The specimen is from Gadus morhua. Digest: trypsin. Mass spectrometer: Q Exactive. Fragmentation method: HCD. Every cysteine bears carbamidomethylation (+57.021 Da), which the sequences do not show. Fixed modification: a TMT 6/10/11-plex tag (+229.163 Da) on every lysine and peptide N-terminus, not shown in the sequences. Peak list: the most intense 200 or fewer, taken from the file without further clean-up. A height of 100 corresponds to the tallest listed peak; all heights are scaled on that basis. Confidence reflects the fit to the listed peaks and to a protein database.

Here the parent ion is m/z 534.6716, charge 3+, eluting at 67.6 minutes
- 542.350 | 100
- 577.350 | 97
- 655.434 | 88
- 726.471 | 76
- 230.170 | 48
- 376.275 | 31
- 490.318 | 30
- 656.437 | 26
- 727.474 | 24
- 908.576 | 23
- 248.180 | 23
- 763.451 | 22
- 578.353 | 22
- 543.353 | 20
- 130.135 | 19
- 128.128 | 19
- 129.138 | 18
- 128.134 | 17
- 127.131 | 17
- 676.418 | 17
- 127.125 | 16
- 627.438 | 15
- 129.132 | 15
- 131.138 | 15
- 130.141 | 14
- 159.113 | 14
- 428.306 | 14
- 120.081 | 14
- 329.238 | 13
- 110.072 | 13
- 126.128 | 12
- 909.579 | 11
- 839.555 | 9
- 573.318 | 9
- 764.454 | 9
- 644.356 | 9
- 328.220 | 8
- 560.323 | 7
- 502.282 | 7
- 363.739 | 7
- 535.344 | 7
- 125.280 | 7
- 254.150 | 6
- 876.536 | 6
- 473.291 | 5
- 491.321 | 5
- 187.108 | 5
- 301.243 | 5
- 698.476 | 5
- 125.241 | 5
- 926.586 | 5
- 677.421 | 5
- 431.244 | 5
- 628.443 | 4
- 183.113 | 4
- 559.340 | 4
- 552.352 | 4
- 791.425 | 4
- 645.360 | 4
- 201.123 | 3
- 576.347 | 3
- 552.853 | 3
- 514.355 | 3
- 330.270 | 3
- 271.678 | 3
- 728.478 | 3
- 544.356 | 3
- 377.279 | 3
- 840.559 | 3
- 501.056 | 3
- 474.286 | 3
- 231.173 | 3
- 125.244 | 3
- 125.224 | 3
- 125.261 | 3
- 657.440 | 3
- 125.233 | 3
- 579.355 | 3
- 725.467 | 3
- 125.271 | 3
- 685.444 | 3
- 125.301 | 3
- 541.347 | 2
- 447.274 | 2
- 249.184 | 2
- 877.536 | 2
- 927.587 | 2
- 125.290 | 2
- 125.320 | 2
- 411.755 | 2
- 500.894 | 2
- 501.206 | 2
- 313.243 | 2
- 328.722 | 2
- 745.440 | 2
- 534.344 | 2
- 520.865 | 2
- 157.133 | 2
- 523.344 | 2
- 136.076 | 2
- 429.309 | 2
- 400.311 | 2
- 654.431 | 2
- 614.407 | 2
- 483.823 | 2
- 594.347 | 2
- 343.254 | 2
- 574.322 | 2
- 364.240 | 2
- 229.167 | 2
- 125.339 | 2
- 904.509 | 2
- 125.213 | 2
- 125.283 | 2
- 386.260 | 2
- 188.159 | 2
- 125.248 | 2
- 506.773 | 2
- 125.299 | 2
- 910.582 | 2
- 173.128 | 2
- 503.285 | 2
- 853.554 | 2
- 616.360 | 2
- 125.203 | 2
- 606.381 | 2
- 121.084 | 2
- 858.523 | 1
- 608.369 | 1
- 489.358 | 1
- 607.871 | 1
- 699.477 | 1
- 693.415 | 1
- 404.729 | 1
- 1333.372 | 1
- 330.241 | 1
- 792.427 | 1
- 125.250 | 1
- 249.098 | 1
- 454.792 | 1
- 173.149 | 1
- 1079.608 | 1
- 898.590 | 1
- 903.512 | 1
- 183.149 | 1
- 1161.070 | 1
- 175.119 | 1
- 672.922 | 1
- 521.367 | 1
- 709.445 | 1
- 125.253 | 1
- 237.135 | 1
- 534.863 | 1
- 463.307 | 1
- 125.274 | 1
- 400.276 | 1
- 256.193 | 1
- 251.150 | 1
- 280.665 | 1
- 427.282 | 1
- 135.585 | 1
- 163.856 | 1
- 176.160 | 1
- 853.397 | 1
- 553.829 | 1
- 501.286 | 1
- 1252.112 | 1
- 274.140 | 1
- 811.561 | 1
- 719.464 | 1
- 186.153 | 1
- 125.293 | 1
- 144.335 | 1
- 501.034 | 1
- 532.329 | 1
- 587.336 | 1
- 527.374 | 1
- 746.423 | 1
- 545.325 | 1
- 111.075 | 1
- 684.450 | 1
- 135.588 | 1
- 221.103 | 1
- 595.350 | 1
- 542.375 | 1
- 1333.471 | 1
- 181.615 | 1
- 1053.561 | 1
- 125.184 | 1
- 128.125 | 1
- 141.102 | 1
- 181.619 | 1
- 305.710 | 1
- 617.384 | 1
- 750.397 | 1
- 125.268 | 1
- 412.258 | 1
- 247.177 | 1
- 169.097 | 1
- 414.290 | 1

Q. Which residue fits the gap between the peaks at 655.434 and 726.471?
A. They sit 71.037 apart, and that matches alanine (A) (residue mass 71.037).

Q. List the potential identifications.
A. VVNLALSVSNK
Est. probability: 0.99

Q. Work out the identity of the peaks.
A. y1 at 376.275, y2 at 490.318, y3 at 577.350, y4 at 676.418, y5 at 763.451, y6 at 876.536, y7^2 at 474.286, b1 at 329.238, b2 at 428.306, b3 at 542.350, b4 at 655.434, b5 at 726.471, b6 at 839.555, b7 at 926.586, y2-17 at 473.291, y3-18 at 559.340, y3-17 at 560.323, y3-17^2 at 280.665, y5-18 at 745.440, y5-17 at 746.423, y6-18 at 858.523, b5-17 at 709.445, b7-18 at 908.576, a1 at 301.243, a2 at 400.311, a3 at 514.355, a4 at 627.438, a5 at 698.476, a6 at 811.561, a7 at 898.590, int SV-28 at 159.113, int SV-18 at 169.097, int LS-28 at 173.128, int LS-18 at 183.113, int SV at 187.108, int LS at 201.123, int SVS at 274.140, int NLAL at 412.258, whole tag at 230.170, tag reporter at 126.128, tag reporter at 127.125, tag reporter at 127.131, tag reporter at 128.125, tag reporter at 128.128, tag reporter at 128.134, tag reporter at 129.132, tag reporter at 129.138, tag reporter at 130.135, tag reporter at 130.141, tag reporter at 131.138, whole tag+i at 231.173, b1+i at 330.241, y1+i at 377.279, b2+i at 429.309, y2+i at 491.321, b3+i at 543.353, b3+2i at 544.356, y3+i at 578.353, y3+2i at 579.355, a4+i at 628.443, b4+i at 656.437, b4+2i at 657.440, y4+i at 677.421, a5+i at 699.477, b5+i at 727.474, b5+2i at 728.478, y5+i at 764.454, b6+i at 840.559, y6+i at 877.536, b7-18+i at 909.579, b7-18+2i at 910.582, b7+i at 927.587

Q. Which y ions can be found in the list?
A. y1, y2, y3, y4, y5, y6 and y7.

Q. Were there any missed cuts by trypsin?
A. No.

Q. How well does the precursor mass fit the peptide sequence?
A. Taking 534.6712 as the calculated m/z, the error equals +0.7 ppm.